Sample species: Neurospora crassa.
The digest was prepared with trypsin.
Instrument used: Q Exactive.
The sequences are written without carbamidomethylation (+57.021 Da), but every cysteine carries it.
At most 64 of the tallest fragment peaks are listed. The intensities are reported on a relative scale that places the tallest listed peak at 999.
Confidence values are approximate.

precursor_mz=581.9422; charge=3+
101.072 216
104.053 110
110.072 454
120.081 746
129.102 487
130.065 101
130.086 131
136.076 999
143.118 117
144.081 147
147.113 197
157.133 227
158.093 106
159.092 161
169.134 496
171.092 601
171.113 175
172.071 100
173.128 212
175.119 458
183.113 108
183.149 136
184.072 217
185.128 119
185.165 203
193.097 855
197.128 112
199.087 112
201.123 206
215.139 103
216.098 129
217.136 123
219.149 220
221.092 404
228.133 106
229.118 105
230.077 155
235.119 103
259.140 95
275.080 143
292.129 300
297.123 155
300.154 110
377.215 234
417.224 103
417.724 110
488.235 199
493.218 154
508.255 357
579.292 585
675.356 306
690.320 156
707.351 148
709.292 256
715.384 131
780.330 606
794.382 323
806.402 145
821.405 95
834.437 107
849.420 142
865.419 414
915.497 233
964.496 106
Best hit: GYALNCTVASQAMTTR
Confidence: firm
Could also be: nothing close
Mods: only the fixed ones
Mass error: -1.8 ppm
Intensity explained: 52%
Bonds covered: 10 of 15
From protein: T-complex protein 1 subunit alpha (NCU04448, Q7RWB8)
Residues: 221-236
Species: Neurospora crassa
Order not fixed by the main ion series: G1-Y2, L4-T7
Peak labels:
101.072 216 immonium Q
104.053 110 immonium M
110.072 454 none
120.081 746 none
129.102 487 none
130.065 101 none
130.086 131 none
136.076 999 immonium Y
143.118 117 VA-CO internal
144.081 147 none
147.113 197 none
157.133 227 AL-CO internal
158.093 106 y1-NH3
159.092 161 none
169.134 496 none
171.092 601 none
171.113 175 VA internal
172.071 100 none
173.128 212 TV-CO internal
175.119 458 y1
183.113 108 TV-H2O internal
183.149 136 none
184.072 217 none
185.128 119 AL internal
185.165 203 none
193.097 855 a2
197.128 112 none
199.087 112 none
201.123 206 TV internal
215.139 103 none
216.098 129 SQ internal
217.136 123 none
219.149 220 none
221.092 404 b2
228.133 106 LN internal
229.118 105 none
230.077 155 none
235.119 103 none
259.140 95 y2-NH3
275.080 143 NC internal
292.129 300 b3
297.123 155 none
300.154 110 none
377.215 234 y3
417.224 103 none
417.724 110 none
488.235 199 none
493.218 154 none
508.255 357 y4
579.292 585 y5
675.356 306 none
690.320 156 y6-NH3
707.351 148 y6
709.292 256 none
715.384 131 none
780.330 606 b7
794.382 323 y7
806.402 145 none
821.405 95 none
834.437 107 none
849.420 142 none
865.419 414 y8
915.497 233 none
964.496 106 y9